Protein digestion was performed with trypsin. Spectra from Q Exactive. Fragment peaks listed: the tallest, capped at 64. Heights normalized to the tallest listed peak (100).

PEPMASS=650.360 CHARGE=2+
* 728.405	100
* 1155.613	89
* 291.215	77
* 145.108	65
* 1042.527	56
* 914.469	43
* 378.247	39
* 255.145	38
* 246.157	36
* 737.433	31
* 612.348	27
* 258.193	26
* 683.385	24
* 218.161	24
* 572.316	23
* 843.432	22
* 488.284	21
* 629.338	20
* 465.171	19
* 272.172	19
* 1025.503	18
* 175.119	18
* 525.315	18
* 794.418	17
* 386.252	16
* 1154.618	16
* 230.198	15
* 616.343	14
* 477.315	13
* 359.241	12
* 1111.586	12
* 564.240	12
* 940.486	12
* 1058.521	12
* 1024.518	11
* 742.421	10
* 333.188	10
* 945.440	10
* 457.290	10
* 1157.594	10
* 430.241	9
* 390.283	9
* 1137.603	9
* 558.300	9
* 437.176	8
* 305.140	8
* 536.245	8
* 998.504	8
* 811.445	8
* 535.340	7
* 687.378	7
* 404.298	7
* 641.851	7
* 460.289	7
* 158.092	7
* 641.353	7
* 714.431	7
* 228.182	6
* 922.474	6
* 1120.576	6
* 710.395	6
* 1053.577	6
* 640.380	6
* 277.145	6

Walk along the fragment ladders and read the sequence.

The neutral mass is 1298.705 Da for the 2+ precursor at m/z 650.360.

y ions read from the C-terminal end; the starting point is water plus a proton (19.018):
y1 175.119: +156.101 = R
y2 272.172: +97.053 = P
y4 430.241: +158.069 = possibly A + S, or G + T
y5 558.300: +128.059 = Q
y7 728.405: +170.105 = possibly A + V, or G + L/I
y8 843.432: +115.027 = D
y9 914.469: +71.037 = A
y10 1042.527: +128.058 = Q
Taking the last y ion from MH+ leaves 257.19 = L/I with the terminal +144.10

b series, read from the N-terminus, beginning at a proton (1.007):
b1 258.193: +257.186 = L/I with the terminal +144.10
b2 386.252: +128.059 = Q
b3 457.290: +71.038 = A
b4 572.316: +115.026 = D
b5 629.338: +57.022 = G
b6 742.421: +113.083 = L/I

Combined: [iTRAQ4plex]-LQADGLQ[158.069 Da]PR. These steps give only the mass of each gap. L stands for leucine or isoleucine, which have the same mass.

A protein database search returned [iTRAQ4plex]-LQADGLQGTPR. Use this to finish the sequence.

GT weighs 158.069, for the gap of 158.069.
The peptide's calculated mass is 1298.706 Da.

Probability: 99%
Assignments: y7+ (728.41), intact tag (145.11), y10+ (1042.53), y9+ (914.47), y2-NH3+ (255.15), b1+ (258.19), b4+ (572.32), y8+ (843.43), b5+ (629.34), y2+ (272.17), y10-NH3+ (1025.50), y1+ (175.12), b2+ (386.25), a1+ (230.20), y10-H2O+ (1024.52), b6+ (742.42), b3+ (457.29), y4+ (430.24), y5+ (558.30), precursor-NH3++ (641.85), y1-NH3+ (158.09), precursor-H2O++ (641.35), a6+ (714.43), y7-H2O+ (710.40)